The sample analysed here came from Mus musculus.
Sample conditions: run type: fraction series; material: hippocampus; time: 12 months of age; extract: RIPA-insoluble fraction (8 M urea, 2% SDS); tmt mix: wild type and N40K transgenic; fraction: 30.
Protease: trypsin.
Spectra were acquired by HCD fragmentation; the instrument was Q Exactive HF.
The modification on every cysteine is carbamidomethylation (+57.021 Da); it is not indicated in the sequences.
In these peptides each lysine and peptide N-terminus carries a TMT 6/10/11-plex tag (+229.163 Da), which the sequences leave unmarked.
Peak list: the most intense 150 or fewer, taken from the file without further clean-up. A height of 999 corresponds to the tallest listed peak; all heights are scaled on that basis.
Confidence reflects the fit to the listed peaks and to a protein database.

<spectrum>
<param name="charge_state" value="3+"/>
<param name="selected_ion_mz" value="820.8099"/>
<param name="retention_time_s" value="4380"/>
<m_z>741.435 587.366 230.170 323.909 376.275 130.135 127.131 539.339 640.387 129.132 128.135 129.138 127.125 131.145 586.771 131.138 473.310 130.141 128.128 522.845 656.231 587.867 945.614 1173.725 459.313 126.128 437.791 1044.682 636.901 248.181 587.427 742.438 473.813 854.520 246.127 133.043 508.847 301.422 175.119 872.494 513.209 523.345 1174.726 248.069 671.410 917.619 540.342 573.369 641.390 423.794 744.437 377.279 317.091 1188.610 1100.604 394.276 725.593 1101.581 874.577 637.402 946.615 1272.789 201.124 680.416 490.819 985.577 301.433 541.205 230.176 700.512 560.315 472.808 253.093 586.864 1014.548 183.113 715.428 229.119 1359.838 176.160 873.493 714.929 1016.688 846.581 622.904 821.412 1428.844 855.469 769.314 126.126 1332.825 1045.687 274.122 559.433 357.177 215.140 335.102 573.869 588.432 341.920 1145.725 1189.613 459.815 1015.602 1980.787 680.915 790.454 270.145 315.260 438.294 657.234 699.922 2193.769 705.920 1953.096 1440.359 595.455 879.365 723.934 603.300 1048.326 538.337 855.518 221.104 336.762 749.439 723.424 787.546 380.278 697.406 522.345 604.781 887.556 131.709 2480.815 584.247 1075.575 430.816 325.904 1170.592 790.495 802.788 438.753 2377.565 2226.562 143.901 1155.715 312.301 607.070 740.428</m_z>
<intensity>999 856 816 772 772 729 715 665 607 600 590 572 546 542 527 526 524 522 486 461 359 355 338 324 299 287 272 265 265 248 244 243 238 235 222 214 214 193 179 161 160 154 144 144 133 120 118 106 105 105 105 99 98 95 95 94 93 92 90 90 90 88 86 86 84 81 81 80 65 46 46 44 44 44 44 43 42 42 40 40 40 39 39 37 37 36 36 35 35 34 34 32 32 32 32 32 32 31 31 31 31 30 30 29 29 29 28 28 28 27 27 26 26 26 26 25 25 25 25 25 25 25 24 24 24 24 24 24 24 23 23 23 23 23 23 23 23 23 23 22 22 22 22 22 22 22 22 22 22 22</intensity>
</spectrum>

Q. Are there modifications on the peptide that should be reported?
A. Nope.

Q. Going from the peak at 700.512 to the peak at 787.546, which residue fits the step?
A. The spacing of 87.034 matches serine (S), whose residue mass is 87.032.

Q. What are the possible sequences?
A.
#1 KLSSAVEVSSCITTYK - 99%

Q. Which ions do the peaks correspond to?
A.
  126.126 reporter
  126.128 reporter
  127.125 reporter
  127.131 reporter
  128.128 reporter
  128.135 reporter
  129.132 reporter
  129.138 reporter
  130.135 reporter
  130.141 reporter
  131.138 reporter
  131.145 reporter
  133.043 immonium C(cam)
  183.113 internal LS-H2O
  201.124 internal LS
  215.140 internal IT
  229.119 internal VE
  230.170 intact tag
  246.127 internal CI-CO
  248.069 internal SC
  274.122 internal CI
  317.091 internal SSC-H2O
  335.102 internal SSC
  376.275 y1
  377.279 y1 isotope
  394.276 b3++
  437.791 b4++
  438.294 b4++ isotope
  473.310 b5++
  473.813 b5++ isotope
  522.845 b6++
  523.345 b6++ isotope
  539.339 y2
  540.342 y2 isotope
  559.433 a1
  587.366 b7++
  587.427 b1
  587.867 b7++ isotope
  588.432 b1 isotope
  636.901 b8++
  637.402 b8++ isotope
  640.387 y3
  641.390 y3 isotope
  671.410 b9-H2O++
  680.416 b9++
  680.915 b9++ isotope
  700.512 b2
  714.929 b10-H2O++
  715.428 b10-H2O++ isotope
  723.424 y4-H2O
  723.934 b10++
  741.435 y4
  742.438 y4 isotope
  787.546 b3
  846.581 a4
  854.520 y5
  855.518 y5 isotope
  874.577 b4
  917.619 a5
  945.614 b5
  946.615 b5 isotope
  1014.548 y6
  1016.688 a6
  1044.682 b6
  1045.687 b6 isotope
  1101.581 y7
  1145.725 a7
  1155.715 b7-H2O
  1173.725 b7
  1174.726 b7 isotope
  1188.610 y8
  1189.613 y8 isotope
  1272.789 b8
  1359.838 b9
  1428.844 b10-H2O

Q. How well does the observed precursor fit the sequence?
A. The calculated m/z is 820.8044, so the error is +6.7 ppm.

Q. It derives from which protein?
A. Disks large-associated protein 1 (Dlgap1, Q9D415), residues 540 to 555.